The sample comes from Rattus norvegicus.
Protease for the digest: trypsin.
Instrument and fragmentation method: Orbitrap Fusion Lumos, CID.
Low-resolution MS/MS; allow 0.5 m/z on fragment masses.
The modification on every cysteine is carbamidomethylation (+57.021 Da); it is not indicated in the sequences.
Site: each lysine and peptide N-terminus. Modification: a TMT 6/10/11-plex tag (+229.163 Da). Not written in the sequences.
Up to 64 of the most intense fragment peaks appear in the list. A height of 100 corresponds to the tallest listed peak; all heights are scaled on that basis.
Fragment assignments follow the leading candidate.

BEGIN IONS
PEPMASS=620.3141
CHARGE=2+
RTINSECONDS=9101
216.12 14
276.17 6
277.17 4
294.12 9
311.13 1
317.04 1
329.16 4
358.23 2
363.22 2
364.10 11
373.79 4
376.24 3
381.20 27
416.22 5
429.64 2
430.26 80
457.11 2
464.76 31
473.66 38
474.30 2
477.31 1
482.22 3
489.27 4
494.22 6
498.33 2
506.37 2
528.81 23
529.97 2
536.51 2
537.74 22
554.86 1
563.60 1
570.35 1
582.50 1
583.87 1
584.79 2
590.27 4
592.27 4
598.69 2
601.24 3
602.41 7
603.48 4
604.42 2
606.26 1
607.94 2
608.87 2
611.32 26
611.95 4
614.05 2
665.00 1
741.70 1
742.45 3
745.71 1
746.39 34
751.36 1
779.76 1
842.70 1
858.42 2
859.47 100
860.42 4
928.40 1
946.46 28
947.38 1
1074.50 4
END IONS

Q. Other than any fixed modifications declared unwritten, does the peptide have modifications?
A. No, none to report.

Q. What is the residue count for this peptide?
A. Residues: 8.

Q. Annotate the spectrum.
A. 859.47 = b(5)+; 746.39 = b(4)+; 946.46 = b(6)+; 381.20 = y(3)+; 611.32 = precursor-H2O++; 364.10 = y(3)-NH3+; 294.12 = y(2)+; 494.22 = y(4)+; 276.17 = y(2)-H2O+; 489.27 = b(2)+; 860.42 = b(5)+ 13C; 1074.50 = b(7)+; 590.27 = a(3)+; 601.24 = b(3)-NH3+; 358.23 = b(1)+; 947.38 = b(6)+ 13C

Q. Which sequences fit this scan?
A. QMEQISQF
Probability correct: 0.99
Alternative assignments: none close